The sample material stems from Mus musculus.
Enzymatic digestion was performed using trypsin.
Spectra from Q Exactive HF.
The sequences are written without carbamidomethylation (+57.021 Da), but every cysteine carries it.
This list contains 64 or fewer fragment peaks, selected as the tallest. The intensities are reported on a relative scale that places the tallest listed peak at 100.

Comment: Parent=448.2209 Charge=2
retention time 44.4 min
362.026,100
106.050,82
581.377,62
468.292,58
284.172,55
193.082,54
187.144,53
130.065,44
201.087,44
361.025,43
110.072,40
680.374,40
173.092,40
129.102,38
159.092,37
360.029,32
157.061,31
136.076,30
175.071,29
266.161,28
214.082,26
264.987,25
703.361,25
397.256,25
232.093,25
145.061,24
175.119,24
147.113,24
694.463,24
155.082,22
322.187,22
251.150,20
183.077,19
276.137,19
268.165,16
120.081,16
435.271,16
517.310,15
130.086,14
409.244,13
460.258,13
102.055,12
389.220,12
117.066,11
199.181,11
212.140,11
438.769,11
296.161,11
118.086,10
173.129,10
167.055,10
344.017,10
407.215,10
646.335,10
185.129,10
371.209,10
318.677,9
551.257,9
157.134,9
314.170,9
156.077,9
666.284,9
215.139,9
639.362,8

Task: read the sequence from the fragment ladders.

The neutral mass of the precursor (m/z 448.2209, 2+) is 894.427 Da.

b ladder from the N-terminus, baseline proton = 1.007:
b2 276.137: +275.130 = perhaps F + Q, or K + M(+15.99) (order unknown)
b3 389.220: +113.083 = L/I
b4 460.258: +71.038 = A
b5 646.335: +186.077 = W
b6 703.361: +57.026 = G
Step from the final b ion to the whole peptide (MH+ - H2O): 174.06 = perhaps S + S

Together the steps give [gap 275.130]LAWG[gap 174.06], with each open stretch written as its mass. Each L may be isoleucine.

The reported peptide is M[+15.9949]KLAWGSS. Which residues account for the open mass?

275.130: M[+15.9949]K, 275.130 by calculation
174.06: SS, 174.064 by calculation
Whole peptide: calculated 894.427 Da, measured 894.427.

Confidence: high
Peak labels:
m/z 106.050: y1
m/z 159.092: imm(W)
m/z 175.071: y2-H2O
m/z 193.082: y2
m/z 212.140: b2-CH4SO
m/z 232.093: y3-H2O
m/z 276.137: b2
m/z 371.209: b3-H2O
m/z 389.220: b3
m/z 460.258: b4
m/z 639.362: b6-CH4SO
m/z 646.335: b5
m/z 703.361: b6